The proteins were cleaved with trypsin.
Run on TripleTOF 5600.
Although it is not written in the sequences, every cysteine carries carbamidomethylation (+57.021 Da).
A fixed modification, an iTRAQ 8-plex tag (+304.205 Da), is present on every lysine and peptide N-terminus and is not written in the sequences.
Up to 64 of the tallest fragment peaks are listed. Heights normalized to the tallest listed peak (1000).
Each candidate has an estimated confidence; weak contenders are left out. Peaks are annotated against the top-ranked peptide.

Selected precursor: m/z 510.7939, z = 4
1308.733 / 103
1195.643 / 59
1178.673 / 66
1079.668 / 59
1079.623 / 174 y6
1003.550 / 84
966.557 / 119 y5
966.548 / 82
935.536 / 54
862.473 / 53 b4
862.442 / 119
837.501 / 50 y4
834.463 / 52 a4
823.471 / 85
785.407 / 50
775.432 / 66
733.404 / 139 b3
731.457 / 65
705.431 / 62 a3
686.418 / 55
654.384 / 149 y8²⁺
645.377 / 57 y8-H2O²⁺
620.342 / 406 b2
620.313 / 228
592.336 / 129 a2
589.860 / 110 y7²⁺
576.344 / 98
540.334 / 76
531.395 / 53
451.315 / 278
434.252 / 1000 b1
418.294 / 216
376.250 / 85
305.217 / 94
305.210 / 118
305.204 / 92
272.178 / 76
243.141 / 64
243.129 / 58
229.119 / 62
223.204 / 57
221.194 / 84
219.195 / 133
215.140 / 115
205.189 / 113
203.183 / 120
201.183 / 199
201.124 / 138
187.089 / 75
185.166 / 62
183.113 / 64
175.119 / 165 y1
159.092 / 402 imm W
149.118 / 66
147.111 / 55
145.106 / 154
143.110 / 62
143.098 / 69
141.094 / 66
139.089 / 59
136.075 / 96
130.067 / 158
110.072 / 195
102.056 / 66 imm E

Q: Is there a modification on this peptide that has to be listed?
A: None to report.

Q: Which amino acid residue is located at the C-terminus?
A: It is arginine (R).

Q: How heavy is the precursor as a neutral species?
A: Using (m/z − 1.00728) × 4, the mass is 2039.146 Da.

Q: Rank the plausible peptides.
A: EWLEVLEETKR
Confidence in the match: very strong, 99%